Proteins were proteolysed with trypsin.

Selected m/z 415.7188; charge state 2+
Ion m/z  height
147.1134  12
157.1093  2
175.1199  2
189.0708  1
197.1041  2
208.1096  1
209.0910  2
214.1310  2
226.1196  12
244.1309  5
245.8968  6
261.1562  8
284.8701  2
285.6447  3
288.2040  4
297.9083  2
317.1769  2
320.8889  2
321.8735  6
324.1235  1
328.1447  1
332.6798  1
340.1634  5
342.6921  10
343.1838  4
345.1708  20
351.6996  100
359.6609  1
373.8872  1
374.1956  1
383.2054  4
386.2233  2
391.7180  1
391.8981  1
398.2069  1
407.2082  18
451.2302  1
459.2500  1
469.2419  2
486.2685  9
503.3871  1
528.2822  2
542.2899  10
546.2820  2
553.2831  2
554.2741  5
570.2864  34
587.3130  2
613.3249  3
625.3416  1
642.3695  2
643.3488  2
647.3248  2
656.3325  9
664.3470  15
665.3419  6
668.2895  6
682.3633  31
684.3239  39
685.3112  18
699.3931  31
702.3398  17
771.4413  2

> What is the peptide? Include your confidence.
MGRPQNK (high)

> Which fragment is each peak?
147.11 -> y1; 189.07 -> b2; 214.13 -> int GR; 226.12 -> int PQ; 244.13 -> y2-NH3; 261.16 -> y2; 285.64 -> b5^2; 317.18 -> a3; 328.14 -> b3-NH3; 340.16 -> int PQN; 345.17 -> b3; 407.21 -> prec-NH3^2; 469.24 -> y4-NH3; 486.27 -> y4; 542.29 -> a5; 570.29 -> b5; 625.34 -> y5-NH3; 642.37 -> y5; 656.33 -> a6; 682.36 -> y6-NH3; 684.32 -> b6; 699.39 -> y6

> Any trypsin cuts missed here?
Count: 0.